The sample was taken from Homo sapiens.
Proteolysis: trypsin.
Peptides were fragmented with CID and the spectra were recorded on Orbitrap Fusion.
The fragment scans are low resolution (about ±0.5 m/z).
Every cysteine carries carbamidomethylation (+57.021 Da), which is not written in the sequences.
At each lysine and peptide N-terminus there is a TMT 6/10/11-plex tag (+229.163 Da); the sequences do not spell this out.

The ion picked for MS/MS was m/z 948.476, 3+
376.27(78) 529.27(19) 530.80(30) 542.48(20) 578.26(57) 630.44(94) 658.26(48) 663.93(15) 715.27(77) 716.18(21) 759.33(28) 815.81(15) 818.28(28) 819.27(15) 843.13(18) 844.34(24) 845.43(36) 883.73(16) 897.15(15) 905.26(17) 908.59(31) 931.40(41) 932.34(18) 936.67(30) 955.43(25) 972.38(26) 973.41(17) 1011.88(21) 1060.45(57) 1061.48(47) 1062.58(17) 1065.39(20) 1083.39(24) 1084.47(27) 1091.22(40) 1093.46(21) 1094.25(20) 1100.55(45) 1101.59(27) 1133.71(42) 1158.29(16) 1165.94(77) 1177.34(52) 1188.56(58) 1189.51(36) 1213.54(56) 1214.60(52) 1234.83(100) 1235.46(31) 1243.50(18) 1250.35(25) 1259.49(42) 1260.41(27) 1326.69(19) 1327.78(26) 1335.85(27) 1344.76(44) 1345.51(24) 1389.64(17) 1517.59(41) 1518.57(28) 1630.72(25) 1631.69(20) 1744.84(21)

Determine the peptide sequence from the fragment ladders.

The precursor at m/z 948.476, charge 3+, has a neutral mass of 2842.406 Da.

y-ion ladder, read starting at the C-terminus, from H2O plus a proton (19.018):
y1 376.27: +357.25 = K(+229.16)
y3 578.26: +201.99 = a gap, perhaps A + M, or D + S, or T + T
y4 715.27: +137.01 = H
y5 844.34: +129.07 = E
y6 972.38: +128.04 = Q
y7 1100.55: +128.17 = Q
y8 1213.54: +112.99 = L/I
y9 1326.69: +113.15 = L/I
From the last y ion to the intact peptide (MH+): 1516.72 = a gap (residues unknown)

We read the b series from the N-terminus, starting from a proton (1.007):
b? 529.27: +528.26 = a gap, perhaps L/I + W, after taking off the terminal +229.16
b? 658.26: +128.99 = E
b? 818.28: +160.02 = C(+57.02)
b? 931.40: +113.12 = L/I
b? 1060.45: +129.05 = E
b? 1188.56: +128.11 = Q
b? 1259.49: +70.93 = A
b? 1517.59: +258.10 = maybe E + E
b? 1630.72: +113.13 = L/I

The steps fix [gap 528.26]ECLEQA[gap 258.10]LLQQEH[gap 201.99]K, where a mass stands for residues that they leave open. Each L may be isoleucine.

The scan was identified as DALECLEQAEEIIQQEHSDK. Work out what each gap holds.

528.26 Da is [TMT6plex]-DAL, whose residues add up to 528.311.
258.10 Da is EE, whose residues add up to 258.085.
201.99 Da is SD, whose residues add up to 202.059.
Whole peptide: calculated 2842.406 Da, measured 2842.406.

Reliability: 99%
Fragment ions:
376.27  y1+
578.26  y3+
715.27  y4+
844.34  y5+
972.38  y6+
1100.55  y7+
1213.54  y8+
1326.69  y9+
663.93  y9++
1093.46  y16++
1158.29  y17++
1250.35  y19++
529.27  b3+
658.26  b4+
818.28  b5+
931.40  b6+
1060.45  b7+
530.80  b7++
1188.56  b8+
1259.49  b9+
1517.59  b11+
759.33  b11++
1630.72  b12+
815.81  b12++
936.67  b14++
1065.39  b16++
1133.71  b17++
1177.34  b18++
1234.83  b19++
955.43  y6-NH3+
1083.39  y7-NH3+
1084.47  y16-H2O++
716.18  y4+ iso1
819.27  b5+ iso1
932.34  b6+ iso1
973.41  y6+ iso1
1061.48  b7+ iso1
1101.59  y7+ iso1
1189.51  b8+ iso1
1260.41  b9+ iso1
1518.57  b11+ iso1
1631.69  b12+ iso1